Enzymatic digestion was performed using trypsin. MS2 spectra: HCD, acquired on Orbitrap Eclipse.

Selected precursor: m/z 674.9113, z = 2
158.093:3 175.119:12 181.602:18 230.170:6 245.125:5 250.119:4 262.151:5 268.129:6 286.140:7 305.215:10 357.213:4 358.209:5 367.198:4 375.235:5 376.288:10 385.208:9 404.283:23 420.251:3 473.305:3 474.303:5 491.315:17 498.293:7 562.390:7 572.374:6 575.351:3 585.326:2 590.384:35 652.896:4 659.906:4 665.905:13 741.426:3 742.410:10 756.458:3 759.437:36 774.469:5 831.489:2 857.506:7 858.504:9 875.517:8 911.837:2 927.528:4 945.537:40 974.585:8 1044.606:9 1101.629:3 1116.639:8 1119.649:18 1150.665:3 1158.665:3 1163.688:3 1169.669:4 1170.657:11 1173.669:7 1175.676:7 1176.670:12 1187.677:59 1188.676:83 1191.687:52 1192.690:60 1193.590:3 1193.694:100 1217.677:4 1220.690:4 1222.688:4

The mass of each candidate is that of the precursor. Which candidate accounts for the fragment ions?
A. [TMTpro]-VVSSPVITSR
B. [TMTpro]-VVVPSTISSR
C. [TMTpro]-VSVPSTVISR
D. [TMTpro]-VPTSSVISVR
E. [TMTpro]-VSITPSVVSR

Option C.

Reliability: very high, 99%
Annotation:
m/z 175.119: y1+
m/z 262.151: y2+
m/z 375.235: y3+
m/z 474.303: y4+
m/z 575.351: y5+
m/z 759.437: y7+
m/z 858.504: y8+
m/z 945.537: y9+
m/z 404.283: b1+
m/z 491.315: b2+
m/z 590.384: b3+
m/z 774.469: b5+
m/z 875.517: b6+
m/z 974.585: b7+
m/z 158.093: y1-NH3+
m/z 245.125: y2-NH3+
m/z 358.209: y3-NH3+
m/z 741.426: y7-H2O+
m/z 742.410: y7-NH3+
m/z 927.528: y9-H2O+
m/z 473.305: b2-H2O+
m/z 572.374: b3-H2O+
m/z 756.458: b5-H2O+
m/z 857.506: b6-H2O+
m/z 376.288: a1+
m/z 562.390: a3+
m/z 665.905: parent-H2O++
m/z 268.129: PST-H2O internal
m/z 286.140: PST internal
m/z 385.208: VPST internal
m/z 498.293: PSTVI internal
m/z 585.326: PSTVIS internal
m/z 305.215: intact tag